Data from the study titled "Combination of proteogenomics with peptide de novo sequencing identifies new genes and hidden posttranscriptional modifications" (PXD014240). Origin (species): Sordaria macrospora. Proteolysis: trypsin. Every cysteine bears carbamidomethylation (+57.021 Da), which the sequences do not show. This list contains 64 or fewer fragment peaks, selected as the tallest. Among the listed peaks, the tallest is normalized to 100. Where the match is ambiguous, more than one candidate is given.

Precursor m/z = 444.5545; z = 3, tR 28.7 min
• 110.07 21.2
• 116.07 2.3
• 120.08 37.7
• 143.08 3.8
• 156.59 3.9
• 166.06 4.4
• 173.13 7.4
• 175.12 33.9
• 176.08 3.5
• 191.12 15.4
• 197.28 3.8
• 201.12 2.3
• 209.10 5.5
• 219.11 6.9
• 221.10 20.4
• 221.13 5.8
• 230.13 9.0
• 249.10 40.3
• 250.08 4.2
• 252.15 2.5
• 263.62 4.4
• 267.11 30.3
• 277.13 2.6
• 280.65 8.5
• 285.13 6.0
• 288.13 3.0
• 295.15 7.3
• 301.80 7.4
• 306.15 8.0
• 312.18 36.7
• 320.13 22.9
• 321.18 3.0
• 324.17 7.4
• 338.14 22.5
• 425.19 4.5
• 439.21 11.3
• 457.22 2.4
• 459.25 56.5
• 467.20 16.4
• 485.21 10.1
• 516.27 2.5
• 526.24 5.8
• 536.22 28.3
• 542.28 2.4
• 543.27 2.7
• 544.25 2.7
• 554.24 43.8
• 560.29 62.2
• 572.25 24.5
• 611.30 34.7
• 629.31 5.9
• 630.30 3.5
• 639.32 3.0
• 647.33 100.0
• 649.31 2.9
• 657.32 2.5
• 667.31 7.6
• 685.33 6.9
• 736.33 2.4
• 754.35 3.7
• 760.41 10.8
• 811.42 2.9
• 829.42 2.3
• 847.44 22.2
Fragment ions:
175.12  y1
312.18  y2
156.59  y2^2
459.25  y3
230.13  y3^2
560.29  y4
280.65  y4^2
647.33  y5
324.17  y5^2
760.41  y6
847.44  y7
267.11  b2
338.14  b3
485.21  b4
572.25  b5
685.33  b6
295.15  y2-NH3
542.28  y4-H2O
543.27  y4-NH3
629.31  y5-H2O
630.30  y5-NH3
829.42  y7-H2O
249.10  b2-H2O
320.13  b3-H2O
467.20  b4-H2O
554.24  b5-H2O
667.31  b6-H2O
754.35  b7-H2O
457.22  a4
544.25  a5
173.13  int(SL-CO)
191.12  int(AF-CO)
201.12  int(SL)
209.10  int(HA)
219.11  int(AF)
285.13  int(FH)
110.07  imm. H
120.08  imm. F
Likeliest peptide: EHAFSLSTFHR
Confidence: near certain, 99%
Modifications: none
Theoretical neutral mass: 1330.6418 Da
Error: -0.1 ppm
Protein match: FAD dependent oxidoreductase domain-containing protein (SMACR_02862, A0A8S8ZS38)
Protein positions: 91-101
Taxon: Sordaria macrospora
Neutral mass: 1330.642 Da